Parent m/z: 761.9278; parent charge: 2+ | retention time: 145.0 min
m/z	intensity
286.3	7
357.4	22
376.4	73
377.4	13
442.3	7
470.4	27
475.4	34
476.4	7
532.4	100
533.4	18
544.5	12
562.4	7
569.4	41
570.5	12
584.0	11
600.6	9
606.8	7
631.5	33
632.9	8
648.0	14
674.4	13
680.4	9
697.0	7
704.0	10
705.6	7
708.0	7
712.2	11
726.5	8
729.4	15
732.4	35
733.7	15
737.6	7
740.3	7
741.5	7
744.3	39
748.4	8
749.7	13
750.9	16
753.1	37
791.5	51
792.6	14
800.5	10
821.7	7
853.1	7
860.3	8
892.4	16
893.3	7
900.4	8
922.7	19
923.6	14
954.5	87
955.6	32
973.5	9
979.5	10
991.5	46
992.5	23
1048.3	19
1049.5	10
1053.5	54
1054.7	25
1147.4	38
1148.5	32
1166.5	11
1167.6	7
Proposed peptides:
1. DLGAIVYC[+57.0215]VGVK[+229.1629] [0.99]
PTMs: carbamidomethylation on C8 and a TMT 6/10/11-plex tag on K12
Chemical formula: C66[13C]4H116N15[15N]O19S
Calculated monoisotopic mass: 1521.8428 Da
Bond coverage: 10 of 11
From protein: Anthrax toxin receptor 1 (Antxr1, Q9CZ52)
Taxon: Mus musculus
Observed mass: 1521.841 Da
Residues the ladder does not order: D1-L2
Fragment annotation: y1 376.4 | y2 475.4 | y3 532.4 | y4 631.5 | y5 791.5 | y6 954.5 | y7 1053.5 | y8 1166.5 | y8(2+) 584.0 | y10(2+) 648.0 | b3 286.3 | b4 357.4 | b5 470.4 | b6 569.4 | b7 732.4 | b8 892.4 | b9 991.5 | b10 1048.3 | b11 1147.4 | b9-18 973.5 | a5 442.3 | precursor-18(2+) 753.1 | y1 M+1 377.4 | y2 M+1 476.4 | y3 M+1 533.4 | b6 M+1 570.5 | y5 M+1 792.6 | b8 M+1 893.3 | y6 M+1 955.6 | b9 M+1 992.5 | b10 M+1 1049.5 | y7 M+1 1054.7 | b11 M+1 1148.5 | y8 M+1 1167.6

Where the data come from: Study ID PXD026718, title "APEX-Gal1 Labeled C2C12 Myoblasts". Derived from Mus musculus. The study looks for cell-surface interaction partners of the glycan binding protein galectin-1 in mouse myoblasts, since these interactions influence myogenic differentiation. A proximity labeling (APEX) galectin-1 construct biotinylated nearby proteins, which were enriched on streptavidin and quantified by TMT-multiplexed LC-MS/MS. Sample conditions: strain: C2C12; material: myoblast cells; treatment: APEX-galectin-1 proximity labeling; extract: streptavidin enrichment of biotinylated proteins. Proteolytic enzyme: trypsin. The measurements used Orbitrap Fusion as the mass spectrometer and CID for fragmentation. MS2 resolution: low (0.5 m/z tolerance).